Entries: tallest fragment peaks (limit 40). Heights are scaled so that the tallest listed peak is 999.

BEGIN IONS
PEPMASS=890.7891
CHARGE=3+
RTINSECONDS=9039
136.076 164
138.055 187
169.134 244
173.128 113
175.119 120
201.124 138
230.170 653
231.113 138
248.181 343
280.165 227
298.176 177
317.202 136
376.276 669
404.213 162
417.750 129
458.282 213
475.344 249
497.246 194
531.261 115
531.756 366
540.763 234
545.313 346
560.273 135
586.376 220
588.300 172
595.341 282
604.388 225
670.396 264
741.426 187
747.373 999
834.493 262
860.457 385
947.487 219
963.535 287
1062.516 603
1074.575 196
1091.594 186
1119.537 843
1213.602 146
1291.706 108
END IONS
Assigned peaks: 376.276 (y1+), 475.344 (y2+), 604.388 (y3+), 317.202 (b1+), 545.313 (b3+), 747.373 (b5+), 860.457 (b6+), 947.487 (b7+), 1062.516 (b8+), 1119.537 (b9+), 586.376 (y3-H2O+), 834.493 (y5-CH4SO+), 963.535 (y6-CH4SO+), 1091.594 (y7-CH4SO+), 1291.706 (y9-CH4SO+), 173.128 (int LS-CO), 201.124 (int LS), 280.165 (int PVT-H2O), 298.176 (int PVT), 230.170 (intact tag)
Candidate sequences:
1. (+229.16)-SLDSDLSDGPVTVQEFM(+15.99)EVK(+229.16)	99%
Precursor error: -2.1 ppm
Intensity explained: 64%
Protein: ARF GTPase-activating protein GIT2 (GIT2, Q14161)
Position in protein: 415-434
Taxon: Homo sapiens

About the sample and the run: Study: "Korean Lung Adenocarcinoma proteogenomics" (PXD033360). The sample material stems from Homo sapiens. Conditions of this sample: material: lung tissue; clinical group: never-smoker lung adenocarcinoma without EGFR or ALK alteration; extract: tryptic peptides, high-pH reversed-phase fraction, global proteome; fraction: 1. The peptides come from proteins digested with trypsin. The instrument was Q Exactive, and the fragmentation method was HCD.